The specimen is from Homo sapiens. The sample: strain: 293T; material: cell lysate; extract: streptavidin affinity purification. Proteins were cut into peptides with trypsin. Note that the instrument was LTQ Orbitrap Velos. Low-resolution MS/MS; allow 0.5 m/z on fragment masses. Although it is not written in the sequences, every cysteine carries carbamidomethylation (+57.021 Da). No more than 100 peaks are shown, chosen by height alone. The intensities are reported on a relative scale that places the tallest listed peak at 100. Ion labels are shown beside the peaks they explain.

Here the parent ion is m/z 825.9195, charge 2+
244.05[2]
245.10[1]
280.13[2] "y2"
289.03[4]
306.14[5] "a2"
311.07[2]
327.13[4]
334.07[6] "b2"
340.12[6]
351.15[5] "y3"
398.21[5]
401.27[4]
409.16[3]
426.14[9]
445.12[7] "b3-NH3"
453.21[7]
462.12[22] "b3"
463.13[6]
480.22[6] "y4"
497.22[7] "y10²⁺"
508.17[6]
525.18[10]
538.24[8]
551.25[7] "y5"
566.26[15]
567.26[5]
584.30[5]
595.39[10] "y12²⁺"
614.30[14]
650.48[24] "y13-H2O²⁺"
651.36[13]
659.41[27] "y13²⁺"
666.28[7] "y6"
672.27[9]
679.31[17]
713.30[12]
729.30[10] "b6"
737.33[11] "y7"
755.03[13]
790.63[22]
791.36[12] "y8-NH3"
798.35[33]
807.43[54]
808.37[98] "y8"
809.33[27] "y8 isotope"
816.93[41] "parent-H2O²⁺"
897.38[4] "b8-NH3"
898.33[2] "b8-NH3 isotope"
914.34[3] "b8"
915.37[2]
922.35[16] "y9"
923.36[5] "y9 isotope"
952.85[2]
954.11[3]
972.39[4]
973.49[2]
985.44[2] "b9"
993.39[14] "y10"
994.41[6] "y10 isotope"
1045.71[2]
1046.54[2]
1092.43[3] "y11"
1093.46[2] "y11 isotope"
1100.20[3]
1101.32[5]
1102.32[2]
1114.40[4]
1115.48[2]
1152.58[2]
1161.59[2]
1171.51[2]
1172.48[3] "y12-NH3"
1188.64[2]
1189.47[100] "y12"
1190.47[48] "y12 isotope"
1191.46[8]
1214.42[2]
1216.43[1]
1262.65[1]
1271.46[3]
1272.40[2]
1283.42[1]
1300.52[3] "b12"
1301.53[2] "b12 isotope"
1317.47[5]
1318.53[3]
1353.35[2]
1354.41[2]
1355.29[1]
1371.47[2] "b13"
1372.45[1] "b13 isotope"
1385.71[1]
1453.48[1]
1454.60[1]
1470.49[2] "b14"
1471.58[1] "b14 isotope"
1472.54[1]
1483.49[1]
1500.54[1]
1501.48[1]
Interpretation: WFQPVANAADAEAVR[+6.0201] (prob. 0.99)
Modified residues: a heavy SILAC label on R15
Matched intensity: 60%
Bond coverage: 13 of 14
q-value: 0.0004
Source protein: Insulin receptor substrate 4 (IRS4, O14654)
Protein positions: 1162-1176
Species: Homo sapiens